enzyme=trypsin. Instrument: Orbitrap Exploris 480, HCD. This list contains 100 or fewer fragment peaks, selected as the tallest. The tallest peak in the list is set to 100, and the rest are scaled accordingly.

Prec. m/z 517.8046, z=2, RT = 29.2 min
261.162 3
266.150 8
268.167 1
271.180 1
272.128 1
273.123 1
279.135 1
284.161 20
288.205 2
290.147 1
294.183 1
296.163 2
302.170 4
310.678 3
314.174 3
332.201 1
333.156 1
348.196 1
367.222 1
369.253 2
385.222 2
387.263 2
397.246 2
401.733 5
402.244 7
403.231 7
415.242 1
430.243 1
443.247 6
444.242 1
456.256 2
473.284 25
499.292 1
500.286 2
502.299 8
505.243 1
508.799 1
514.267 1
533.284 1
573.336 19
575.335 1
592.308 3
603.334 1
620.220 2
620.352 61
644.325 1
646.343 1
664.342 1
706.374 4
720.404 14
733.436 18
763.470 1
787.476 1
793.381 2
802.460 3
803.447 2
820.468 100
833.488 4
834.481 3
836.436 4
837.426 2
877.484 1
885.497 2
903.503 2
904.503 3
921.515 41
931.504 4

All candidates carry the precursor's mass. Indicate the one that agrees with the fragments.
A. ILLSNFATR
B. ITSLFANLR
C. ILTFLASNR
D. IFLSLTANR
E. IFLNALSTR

Pick B, ITSLFANLR.

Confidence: 0.99
Peak labels: int. LF at 261.162, y2-NH3 at 271.180, b3-H2O at 284.161, y2 at 288.205, b3 at 302.170, y5++ at 310.678, int. FAN at 333.156, y6++ at 367.222, y3-NH3 at 385.222, b4-H2O at 397.246, y7-H2O++ at 401.733, y3 at 402.244, y4-NH3 at 456.256, y4 at 473.284, p-H2O++ at 508.799, y5 at 620.352, y6 at 733.436, y7-H2O at 802.460, y7-NH3 at 803.447, y7 at 820.468, y8-H2O at 903.503, y8 at 921.515